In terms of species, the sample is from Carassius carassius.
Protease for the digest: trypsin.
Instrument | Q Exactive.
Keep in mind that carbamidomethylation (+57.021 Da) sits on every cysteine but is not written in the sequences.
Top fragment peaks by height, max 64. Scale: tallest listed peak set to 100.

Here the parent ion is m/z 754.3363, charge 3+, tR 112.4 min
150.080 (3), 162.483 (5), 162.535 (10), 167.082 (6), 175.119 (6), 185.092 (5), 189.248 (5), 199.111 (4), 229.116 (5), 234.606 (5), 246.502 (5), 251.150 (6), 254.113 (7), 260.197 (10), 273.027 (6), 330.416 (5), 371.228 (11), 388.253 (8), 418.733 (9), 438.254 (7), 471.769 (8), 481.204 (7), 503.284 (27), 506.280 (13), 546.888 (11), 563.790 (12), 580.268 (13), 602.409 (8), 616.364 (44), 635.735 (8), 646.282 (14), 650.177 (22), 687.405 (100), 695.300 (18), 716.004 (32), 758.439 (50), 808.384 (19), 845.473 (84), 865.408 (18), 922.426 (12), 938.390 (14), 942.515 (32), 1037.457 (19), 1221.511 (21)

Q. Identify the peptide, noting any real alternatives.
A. VDLHDDLGGDDS(+79.97)PSAALDQLK (confidence 99%)

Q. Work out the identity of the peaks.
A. {"y(2)": 260.197, "y(3)": 388.253, "y(4)": 503.284, "y(5)": 616.364, "y(6)": 687.405, "y(7)": 758.439, "y(8)": 845.473, "y(9)": 942.515, "y(9)²⁺": 471.769, "b(5)": 580.268, "b(6)": 695.300, "b(7)": 808.384, "b(8)": 865.408, "b(9)": 922.426, "b(10)": 1037.457, "y(3)-NH3": 371.228, "y(10)-H3PO4²⁺": 506.280, "y(11)-H3PO4²⁺": 563.790, "b(12)-H3PO4": 1221.511, "int(PS-H2O)": 167.082, "int(PS)": 185.092, "int(LH)": 251.150, "int(DLHD)": 481.204}

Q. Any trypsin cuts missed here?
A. No, none.

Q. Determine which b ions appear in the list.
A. b5, b6, b7, b8, b9 and b10.

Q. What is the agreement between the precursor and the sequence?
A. Against the calculated m/z of 754.3372, the error is -1.1 ppm.